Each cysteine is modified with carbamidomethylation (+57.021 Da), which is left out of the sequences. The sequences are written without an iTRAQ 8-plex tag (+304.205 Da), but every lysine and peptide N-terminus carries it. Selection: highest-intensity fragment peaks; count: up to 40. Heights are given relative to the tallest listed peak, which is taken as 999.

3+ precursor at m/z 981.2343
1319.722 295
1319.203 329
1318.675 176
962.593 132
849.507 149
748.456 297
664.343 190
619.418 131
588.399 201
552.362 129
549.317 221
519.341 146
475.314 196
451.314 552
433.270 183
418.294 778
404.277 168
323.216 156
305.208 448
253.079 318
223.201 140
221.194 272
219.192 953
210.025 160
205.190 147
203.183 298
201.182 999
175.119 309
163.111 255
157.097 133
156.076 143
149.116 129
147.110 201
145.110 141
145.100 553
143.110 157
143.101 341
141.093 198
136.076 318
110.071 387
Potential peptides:
#1 LGIVETNPDKLTEEEITK	90%
Theoretical neutral mass: 2940.6787 Da
Precursor error: +0.8 ppm
Share of listed intensity explained: 20%
Backbone bonds with an ion: 5 of 17
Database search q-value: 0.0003
Matched peaks:
1319.722 295 "unassigned"
1319.203 329 "unassigned"
1318.675 176 "unassigned"
962.593 132 "unassigned"
849.507 149 "unassigned"
748.456 297 "unassigned"
664.343 190 "unassigned"
619.418 131 "unassigned"
588.399 201 "b3"
552.362 129 "y2"
549.317 221 "unassigned"
519.341 146 "unassigned"
475.314 196 "b2"
451.314 552 "y1"
433.270 183 "unassigned"
418.294 778 "b1"
404.277 168 "unassigned"
323.216 156 "unassigned"
305.208 448 "intact tag"
253.079 318 "unassigned"
223.201 140 "unassigned"
221.194 272 "unassigned"
219.192 953 "unassigned"
210.025 160 "unassigned"
205.190 147 "unassigned"
203.183 298 "unassigned"
201.182 999 "unassigned"
175.119 309 "unassigned"
163.111 255 "unassigned"
157.097 133 "unassigned"
156.076 143 "unassigned"
149.116 129 "unassigned"
147.110 201 "unassigned"
145.110 141 "unassigned"
145.100 553 "unassigned"
143.110 157 "unassigned"
143.101 341 "unassigned"
141.093 198 "unassigned"
136.076 318 "unassigned"
110.071 387 "unassigned"

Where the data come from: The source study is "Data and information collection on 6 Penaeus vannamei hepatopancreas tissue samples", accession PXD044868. The biological source of the sample is Penaeus vannamei. Recorded for this sample: material: hepatopancreas; treatment: white spot syndrome virus infection; time: 12 h post infection. For digestion, trypsin was used. Measurements were performed with Q Exactive HF as the instrument.